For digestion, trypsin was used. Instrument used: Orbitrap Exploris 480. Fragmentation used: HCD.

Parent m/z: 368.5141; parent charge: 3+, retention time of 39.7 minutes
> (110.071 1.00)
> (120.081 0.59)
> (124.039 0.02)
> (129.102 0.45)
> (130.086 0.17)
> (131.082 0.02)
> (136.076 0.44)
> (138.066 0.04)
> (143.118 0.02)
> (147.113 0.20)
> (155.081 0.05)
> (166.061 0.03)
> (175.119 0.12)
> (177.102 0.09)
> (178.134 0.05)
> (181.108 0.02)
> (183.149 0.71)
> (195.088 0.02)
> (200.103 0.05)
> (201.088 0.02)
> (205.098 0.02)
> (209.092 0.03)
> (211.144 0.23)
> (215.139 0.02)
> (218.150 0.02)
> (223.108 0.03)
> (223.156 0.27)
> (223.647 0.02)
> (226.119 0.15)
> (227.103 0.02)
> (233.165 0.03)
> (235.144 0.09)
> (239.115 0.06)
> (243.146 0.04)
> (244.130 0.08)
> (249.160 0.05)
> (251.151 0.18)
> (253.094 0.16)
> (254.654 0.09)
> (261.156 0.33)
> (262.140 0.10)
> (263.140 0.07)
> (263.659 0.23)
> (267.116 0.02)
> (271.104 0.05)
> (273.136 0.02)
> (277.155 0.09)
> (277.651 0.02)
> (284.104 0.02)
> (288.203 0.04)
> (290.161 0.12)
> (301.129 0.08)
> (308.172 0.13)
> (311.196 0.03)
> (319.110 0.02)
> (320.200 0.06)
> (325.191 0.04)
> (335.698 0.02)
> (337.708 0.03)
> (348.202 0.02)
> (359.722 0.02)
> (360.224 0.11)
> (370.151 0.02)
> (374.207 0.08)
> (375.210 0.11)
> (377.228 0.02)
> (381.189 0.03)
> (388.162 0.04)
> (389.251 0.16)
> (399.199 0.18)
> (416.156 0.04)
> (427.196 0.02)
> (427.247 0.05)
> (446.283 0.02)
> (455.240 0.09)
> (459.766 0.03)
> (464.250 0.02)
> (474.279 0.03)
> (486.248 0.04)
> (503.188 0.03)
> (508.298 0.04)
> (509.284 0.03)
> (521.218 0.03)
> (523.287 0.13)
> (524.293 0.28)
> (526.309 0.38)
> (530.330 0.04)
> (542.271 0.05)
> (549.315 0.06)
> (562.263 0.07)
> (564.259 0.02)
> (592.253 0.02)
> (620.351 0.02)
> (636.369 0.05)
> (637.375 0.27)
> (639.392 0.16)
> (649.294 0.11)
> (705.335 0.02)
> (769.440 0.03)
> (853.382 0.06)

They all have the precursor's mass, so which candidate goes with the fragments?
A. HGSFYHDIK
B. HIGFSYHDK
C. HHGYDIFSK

B

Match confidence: 99%
Peaks accounted for: 110.071 = immonium H | 120.081 = immonium F | 129.102 = y1-H2O | 130.086 = y1-NH3 | 136.076 = immonium Y | 147.113 = y1 | 200.103 = y3²⁺ | 223.156 = a2 | 244.130 = y2-H2O | 251.151 = b2 | 262.140 = y2 | 290.161 = b3-H2O | 308.172 = b3 | 370.151 = int(SYH-H2O) | 381.189 = y3-H2O | 388.162 = int(SYH) | 399.199 = y3 | 416.156 = int(YHD) | 427.196 = y7²⁺ | 427.247 = a4 | 455.240 = b4 | 503.188 = int(SYHD) | 542.271 = b5 | 562.263 = y4 | 649.294 = y5 | 705.335 = b6 | 853.382 = y7